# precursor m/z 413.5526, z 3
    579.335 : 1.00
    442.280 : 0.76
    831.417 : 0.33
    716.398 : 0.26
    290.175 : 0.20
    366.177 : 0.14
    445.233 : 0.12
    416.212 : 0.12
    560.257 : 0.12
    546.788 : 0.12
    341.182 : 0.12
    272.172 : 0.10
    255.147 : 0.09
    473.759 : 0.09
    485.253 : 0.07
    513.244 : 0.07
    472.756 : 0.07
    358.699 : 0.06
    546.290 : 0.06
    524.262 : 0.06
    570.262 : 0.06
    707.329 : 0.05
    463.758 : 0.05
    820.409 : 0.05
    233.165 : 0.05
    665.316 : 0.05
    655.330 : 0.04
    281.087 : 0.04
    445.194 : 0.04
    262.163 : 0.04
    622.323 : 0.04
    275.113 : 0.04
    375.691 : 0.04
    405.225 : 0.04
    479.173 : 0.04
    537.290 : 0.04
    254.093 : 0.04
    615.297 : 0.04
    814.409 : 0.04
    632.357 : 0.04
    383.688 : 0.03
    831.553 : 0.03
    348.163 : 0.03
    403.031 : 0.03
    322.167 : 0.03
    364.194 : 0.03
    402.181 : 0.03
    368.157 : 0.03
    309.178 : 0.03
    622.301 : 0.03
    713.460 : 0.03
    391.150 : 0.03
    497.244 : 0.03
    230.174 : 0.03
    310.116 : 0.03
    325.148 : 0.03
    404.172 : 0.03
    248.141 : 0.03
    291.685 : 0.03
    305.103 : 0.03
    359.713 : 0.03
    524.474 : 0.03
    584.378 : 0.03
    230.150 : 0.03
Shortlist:
#1 FFIDHHGIPR	confident, 99%
Mods: none
Elemental formula: C59H83N17O13
Calculated monoisotopic mass: 1237.6356 Da
Precursor error: +0.3 ppm
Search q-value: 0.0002
Source protein: Glutathione peroxidase (BJG266_LOCUS26105, A0A814VDP0)
Precursor neutral mass: 1237.636 Da
Order taken from the database: G7-I8, P9-R10
Peak assignments: [(255.147, "y2-NH3"), (272.172, "y2"), (290.175, "y5++"), (358.699, "y6++"), (366.177, "int IDH"), (405.225, "int HGIP"), (416.212, "y7++"), (442.280, "y4"), (445.233, "int HHGI"), (463.758, "y8-H2O++"), (472.756, "y8++"), (513.244, "int FIDH"), (537.290, "y9-H2O++"), (546.290, "y9++"), (579.335, "y5"), (716.398, "y6"), (814.409, "y7-NH3"), (831.417, "y7")]

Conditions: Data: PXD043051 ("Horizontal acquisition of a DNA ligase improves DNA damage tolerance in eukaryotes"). The sample analysed here came from Adineta vaga. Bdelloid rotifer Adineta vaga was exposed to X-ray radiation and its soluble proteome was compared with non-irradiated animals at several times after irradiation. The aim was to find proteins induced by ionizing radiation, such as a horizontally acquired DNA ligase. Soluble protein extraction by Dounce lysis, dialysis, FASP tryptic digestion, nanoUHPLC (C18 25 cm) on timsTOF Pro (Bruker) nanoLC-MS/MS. The sample: material: whole animal soluble protein extract. The digest was prepared with trypsin. Instrument of acquisition: timsTOF Pro.